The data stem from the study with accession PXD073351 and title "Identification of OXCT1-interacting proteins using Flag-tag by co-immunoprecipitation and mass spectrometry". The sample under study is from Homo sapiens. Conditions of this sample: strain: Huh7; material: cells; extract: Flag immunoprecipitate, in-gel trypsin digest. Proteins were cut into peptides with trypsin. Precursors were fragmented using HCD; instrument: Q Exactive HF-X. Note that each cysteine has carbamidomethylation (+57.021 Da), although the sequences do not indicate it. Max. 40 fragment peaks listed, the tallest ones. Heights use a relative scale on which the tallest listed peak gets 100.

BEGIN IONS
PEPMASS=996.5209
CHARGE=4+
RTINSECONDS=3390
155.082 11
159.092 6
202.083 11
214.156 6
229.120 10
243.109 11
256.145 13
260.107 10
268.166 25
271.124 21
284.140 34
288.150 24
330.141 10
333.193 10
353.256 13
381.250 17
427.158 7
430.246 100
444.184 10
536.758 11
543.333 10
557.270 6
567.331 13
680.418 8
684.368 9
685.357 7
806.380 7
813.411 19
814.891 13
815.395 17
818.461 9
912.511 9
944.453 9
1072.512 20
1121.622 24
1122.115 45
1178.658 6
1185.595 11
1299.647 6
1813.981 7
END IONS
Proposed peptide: MRPWLEMQINSNQIPGLIWINKEEMIFQIPWK (confidence 90%)
Mods: none
Formula: C185H284N46O46S3
Theoretical neutral mass: 3982.0460 Da
Order taken from the database: M1-R2, P3-L5, S11-Q13, P15-I26, F27-Q28, W31-K32
Assigned peaks: int. PG = 155.082, W immonium = 159.092, int. NS = 202.083, int. NQ = 243.109, int. PW-CO = 256.145, int. MQ = 260.107, int. IPG = 268.166, b2-NH3 = 271.124, int. PW = 284.140, b2 = 288.150, int. SNQ = 330.141, y2 = 333.193, int. IPGL = 381.250, y3 = 430.246, int. NSNQ = 444.184, b8++ = 536.758, y4 = 543.333, int. PGLIW = 567.331, int. PGLIWI = 680.418, b5 = 684.368, b13-NH3++ = 806.380, b6 = 813.411, b13++ = 814.891, b13++ iso1 = 815.395, y6 = 818.461, b7 = 944.453, b8 = 1072.512, y18++ = 1121.622, y18++ iso1 = 1122.115, b9 = 1185.595, b10 = 1299.647